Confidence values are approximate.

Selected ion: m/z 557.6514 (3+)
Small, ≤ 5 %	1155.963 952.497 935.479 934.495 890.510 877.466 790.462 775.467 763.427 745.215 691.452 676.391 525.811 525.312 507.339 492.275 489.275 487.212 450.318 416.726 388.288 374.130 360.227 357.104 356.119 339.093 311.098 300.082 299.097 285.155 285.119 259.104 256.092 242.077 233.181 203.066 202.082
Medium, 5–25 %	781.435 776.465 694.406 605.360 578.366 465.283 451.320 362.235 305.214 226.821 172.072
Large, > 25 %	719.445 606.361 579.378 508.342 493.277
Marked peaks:
- 606.36: b3
- 508.34: y2
- 493.28: b2
- 719.45: b4
- 579.38: y3
- 451.32: y1
- 578.37: a3
- 776.47: b5
- 694.41: y4
- 362.24: b1
- 465.28: a2
- 172.07: internal-GN
- 305.21: cleaved tag
- 781.44: y5
- 890.51: b6
- 935.48: y7-NH3
- 691.45: a4
- 202.08: internal-NS
- 374.13: internal-GNSD
- 259.10: internal-GNS
- 203.07: internal-SD
- 952.50: y7
- 285.16: internal-IGN
- 763.43: y5-H2O
- 676.39: y4-H2O
- 934.50: y7-H2O
- 877.47: y6-H2O
Likeliest peptide: (tmtpro)-GMIIGNSDAGK(tmtpro) [0.99]
Mods: a TMTpro tag on the N-terminus and a TMTpro tag on K11
Elemental formula: C59[13C]14H125N15[15N]4O22S
Precursor error: +0.3 ppm
Intensity explained: 85%
Organism: Bdellovibrio bacteriovorus
Neutral mass: 1669.932 Da

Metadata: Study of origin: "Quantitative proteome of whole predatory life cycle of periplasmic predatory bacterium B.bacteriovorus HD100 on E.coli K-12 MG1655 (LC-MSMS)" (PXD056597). Sample species: Bdellovibrio bacteriovorus HD100. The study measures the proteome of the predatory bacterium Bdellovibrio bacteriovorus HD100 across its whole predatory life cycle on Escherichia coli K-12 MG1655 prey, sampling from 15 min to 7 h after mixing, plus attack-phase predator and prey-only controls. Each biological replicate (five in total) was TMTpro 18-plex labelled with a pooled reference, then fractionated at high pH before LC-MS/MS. Protease for the digest: trypsin. The experiment used Orbitrap Fusion Lumos as its mass spectrometer.